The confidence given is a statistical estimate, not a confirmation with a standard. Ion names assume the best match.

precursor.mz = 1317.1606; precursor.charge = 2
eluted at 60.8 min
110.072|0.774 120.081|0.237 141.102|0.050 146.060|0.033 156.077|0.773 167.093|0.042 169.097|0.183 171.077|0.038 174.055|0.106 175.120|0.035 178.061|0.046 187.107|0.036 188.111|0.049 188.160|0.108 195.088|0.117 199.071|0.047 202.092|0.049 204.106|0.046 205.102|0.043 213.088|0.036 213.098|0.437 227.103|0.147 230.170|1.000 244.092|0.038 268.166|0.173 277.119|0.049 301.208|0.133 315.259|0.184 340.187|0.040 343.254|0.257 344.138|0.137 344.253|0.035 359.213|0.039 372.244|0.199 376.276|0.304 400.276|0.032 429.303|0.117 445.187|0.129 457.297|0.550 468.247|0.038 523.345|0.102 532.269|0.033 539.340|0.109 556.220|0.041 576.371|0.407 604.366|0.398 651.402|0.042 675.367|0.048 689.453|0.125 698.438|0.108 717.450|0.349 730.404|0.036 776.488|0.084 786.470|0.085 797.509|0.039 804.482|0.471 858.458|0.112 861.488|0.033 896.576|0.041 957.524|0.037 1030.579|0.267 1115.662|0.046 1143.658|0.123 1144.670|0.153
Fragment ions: [(156.077, "y1 +H"), (213.098, "y2 +G"), (344.138, "y3 +M"), (445.187, "y4 +T"), (343.254, "b1 +[TMT6plex]-L"), (457.297, "b2 +N"), (604.366, "b3 +F"), (717.450, "b4 +L"), (804.482, "b5 +S"), (1030.579, "b7 +PE"), (1143.658, "b8 +L"), (195.088, "y2-H2O"), (556.220, "y5-H2O"), (786.470, "b5-H2O"), (315.259, "a1"), (429.303, "a2"), (576.371, "a3"), (689.453, "a4"), (776.488, "a5"), (1115.662, "a8"), (141.102, "PA-CO internal"), (169.097, "PA internal"), (227.103, "PE internal"), (244.092, "NE internal"), (268.166, "PAV internal"), (277.119, "EF internal"), (340.187, "PEL internal"), (468.247, "PAVAE internal"), (110.072, "immonium H"), (120.081, "immonium F"), (230.170, "whole tag"), (1144.670, "b8 M+1")]
Possible sequences:
1. [TMT6plex]-LNFLSPELPAVAEFSTNETMGH (99%)
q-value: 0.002; From protein: Trifunctional enzyme subunit beta, mitochondrial (Hadhb, Q99JY0); Observed mass: 2632.307 Da

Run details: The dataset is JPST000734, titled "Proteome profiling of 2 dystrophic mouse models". Sample: Mus musculus. The sample: strain: C57BL/6 background; material: tibialis anterior muscle; health: mixed: healthy and Duchenne muscular dystrophy models; time: 16 weeks of age; multiplexed genotypes: wild type, mdx, mdx52 (3 mice each); fraction: IEF fraction 32. Enzyme used for proteolysis: trypsin. Mass spectrometer Q Exactive, fragmentation HCD.